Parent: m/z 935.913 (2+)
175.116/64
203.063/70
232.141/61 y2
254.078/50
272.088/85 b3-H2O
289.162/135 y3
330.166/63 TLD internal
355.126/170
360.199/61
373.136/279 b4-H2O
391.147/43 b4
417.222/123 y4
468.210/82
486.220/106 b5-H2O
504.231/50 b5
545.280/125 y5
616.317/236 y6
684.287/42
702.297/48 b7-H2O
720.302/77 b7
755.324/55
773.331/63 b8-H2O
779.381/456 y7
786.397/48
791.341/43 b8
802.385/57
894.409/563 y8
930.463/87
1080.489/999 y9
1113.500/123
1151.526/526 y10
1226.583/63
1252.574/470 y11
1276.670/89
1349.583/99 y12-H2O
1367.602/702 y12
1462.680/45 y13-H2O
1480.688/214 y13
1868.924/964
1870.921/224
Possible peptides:
#1 DSSTLDTAWDYAQQGGR (confidence 99%)
Molecular formula: C78H115N23O31 | Bonds covered: 12 of 16 | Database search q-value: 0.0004 | Measured neutral mass: 1869.811 Da

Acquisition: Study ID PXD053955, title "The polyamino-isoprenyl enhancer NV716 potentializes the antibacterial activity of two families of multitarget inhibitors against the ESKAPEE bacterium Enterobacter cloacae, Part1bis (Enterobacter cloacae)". The origin of the sample is Enterobacter cloacae. Experimental condition: strain: ATCC 23355; material: cell lysate; extract: streptavidin enrichment of click-labelled proteins. The sample was digested using trypsin. The instrument used was Q Exactive Plus. Peaks come from MaxQuant's processed lists, in which most multiply charged fragments are given as 1+.